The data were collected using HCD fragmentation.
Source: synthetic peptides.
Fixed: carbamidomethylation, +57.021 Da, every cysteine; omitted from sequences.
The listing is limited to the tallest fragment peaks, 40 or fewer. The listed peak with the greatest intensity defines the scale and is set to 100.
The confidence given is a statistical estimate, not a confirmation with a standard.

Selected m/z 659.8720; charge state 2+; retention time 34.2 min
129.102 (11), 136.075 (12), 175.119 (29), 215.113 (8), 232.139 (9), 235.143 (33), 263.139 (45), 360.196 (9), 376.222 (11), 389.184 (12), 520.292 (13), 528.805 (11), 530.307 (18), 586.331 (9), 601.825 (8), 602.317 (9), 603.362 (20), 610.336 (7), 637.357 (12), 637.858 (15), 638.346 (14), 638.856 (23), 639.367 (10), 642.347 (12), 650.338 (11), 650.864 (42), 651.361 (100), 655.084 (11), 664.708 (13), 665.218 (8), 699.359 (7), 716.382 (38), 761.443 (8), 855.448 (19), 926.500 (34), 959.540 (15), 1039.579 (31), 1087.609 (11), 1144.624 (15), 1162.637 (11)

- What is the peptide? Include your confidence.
  1) VYLARWGIQGR | confident, 99%

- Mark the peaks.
  175.119 [y1], 232.139 [y2], 360.196 [y3], 530.307 [y5], 716.382 [y6], 528.805 [y9^2], 610.336 [y10^2], 263.139 [b2], 376.222 [b3], 603.362 [b5], 959.540 [b8], 1087.609 [b9], 1144.624 [b10], 215.113 [y2-17], 699.359 [y6-17], 855.448 [y7-17], 926.500 [y8-17], 1039.579 [y9-17], 520.292 [y9-17^2], 601.825 [y10-17^2], 586.331 [b5-17], 235.143 [a2], 650.864 [precursor-18^2], 651.361 [precursor-17^2], 136.075 [immonium Y]

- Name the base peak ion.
  The ion precursor-17^2 gives the peak at m/z 651.361; it corresponds to the whole peptide after loss of ammonia.

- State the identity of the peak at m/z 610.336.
  m/z 610.336 is labelled y10^2, which refers to the last 10 residues (YLARWGIQGR), charge 2+.

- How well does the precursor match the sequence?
  That is an error of -0.9 ppm, since the calculated m/z is 659.8726.